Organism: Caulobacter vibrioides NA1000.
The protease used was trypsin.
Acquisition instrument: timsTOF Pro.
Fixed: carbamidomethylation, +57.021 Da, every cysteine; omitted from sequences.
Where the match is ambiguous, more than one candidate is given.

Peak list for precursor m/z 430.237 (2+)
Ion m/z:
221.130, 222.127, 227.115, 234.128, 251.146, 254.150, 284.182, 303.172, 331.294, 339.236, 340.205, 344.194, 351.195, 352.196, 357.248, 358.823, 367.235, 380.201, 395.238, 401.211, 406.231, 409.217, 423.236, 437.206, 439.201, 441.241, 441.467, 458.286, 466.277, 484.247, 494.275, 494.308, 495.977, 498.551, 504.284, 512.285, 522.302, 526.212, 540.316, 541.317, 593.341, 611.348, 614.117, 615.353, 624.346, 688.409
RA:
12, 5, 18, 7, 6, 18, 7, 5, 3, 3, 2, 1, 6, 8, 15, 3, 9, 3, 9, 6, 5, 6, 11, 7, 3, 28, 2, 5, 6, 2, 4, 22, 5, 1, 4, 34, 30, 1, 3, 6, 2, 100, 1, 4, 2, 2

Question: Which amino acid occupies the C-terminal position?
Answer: A (alanine).

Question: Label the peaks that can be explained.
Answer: y4++ 221.130 | y2 227.115 | y3 340.205 | b4-H2O 401.211 | y4-H2O 423.236 | y4 441.241 | y5-H2O 494.275 | y5 512.285 | y6-H2O 593.341 | y6 611.348 | b6-H2O 615.353

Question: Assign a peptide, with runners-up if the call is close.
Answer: {"TFVATIHA": "99%"}